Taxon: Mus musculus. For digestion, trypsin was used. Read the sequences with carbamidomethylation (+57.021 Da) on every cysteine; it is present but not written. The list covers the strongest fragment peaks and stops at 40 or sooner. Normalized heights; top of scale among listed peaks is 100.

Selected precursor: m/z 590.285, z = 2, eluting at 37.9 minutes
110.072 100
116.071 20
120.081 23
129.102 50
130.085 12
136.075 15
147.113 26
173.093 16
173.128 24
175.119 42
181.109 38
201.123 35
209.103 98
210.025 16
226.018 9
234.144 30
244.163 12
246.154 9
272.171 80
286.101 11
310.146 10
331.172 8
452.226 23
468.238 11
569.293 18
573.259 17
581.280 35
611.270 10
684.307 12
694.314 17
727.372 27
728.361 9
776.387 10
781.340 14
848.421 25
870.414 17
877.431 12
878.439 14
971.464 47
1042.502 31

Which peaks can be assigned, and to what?
y(1) (147.113) | y(2) (234.144) | y(4) (468.238) | y(5) (569.293) | y(6) (684.307) | y(8) (870.414) | y(9) (971.464) | y(10) (1042.502) | b(2) (209.103) | b(3) (310.146) | b(6) (611.270) | y(1)-H2O (129.102) | y(1)-NH3 (130.085) | b(7)-H2O (694.314) | b(8)-H2O (781.340) | a(2) (181.109) | prec-H2O++ (581.280) | internal AT (173.093) | imm H (110.072) | imm F (120.081)

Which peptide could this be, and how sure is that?
HATSVDTSFSK (prob. 99%)
Probably mixed in: SSRPAIDYNR [z=2] - y(1) (175.119) | b(3) (331.172) | y(3) (452.226) | b(7) (727.372) | y(7) (848.421)